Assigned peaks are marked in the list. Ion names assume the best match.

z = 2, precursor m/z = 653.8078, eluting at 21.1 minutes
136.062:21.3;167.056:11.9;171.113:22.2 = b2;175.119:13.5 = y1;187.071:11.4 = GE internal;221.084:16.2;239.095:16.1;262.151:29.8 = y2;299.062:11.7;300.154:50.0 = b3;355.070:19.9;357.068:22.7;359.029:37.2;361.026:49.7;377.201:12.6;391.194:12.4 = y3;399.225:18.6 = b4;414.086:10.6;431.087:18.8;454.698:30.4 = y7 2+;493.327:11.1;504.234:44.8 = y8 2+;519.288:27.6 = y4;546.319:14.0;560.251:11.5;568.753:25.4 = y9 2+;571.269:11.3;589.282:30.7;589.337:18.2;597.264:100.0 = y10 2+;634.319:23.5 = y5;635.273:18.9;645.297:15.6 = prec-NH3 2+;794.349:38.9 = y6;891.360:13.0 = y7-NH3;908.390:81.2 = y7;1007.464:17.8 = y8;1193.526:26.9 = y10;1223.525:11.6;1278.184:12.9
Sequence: IGEVNC[+57.0215]DKESR
Confidence: 0.99
Mods: carbamidomethylation on C6
Backbone bonds with an ion: 10 of 10
Neutral mass: 1305.601 Da

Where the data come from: Species sampled: Entamoeba histolytica HM-1:IMSS. Recorded for this sample: strain: HM-1:IMSS; material: trophozoites; genotype: empty vector (pEhEx-HA mock); treatment: DSP crosslinking; medium: BIS medium; extract: anti-HA co-immunoprecipitation eluate. Digested with trypsin. The instrument used was Orbitrap Fusion Lumos.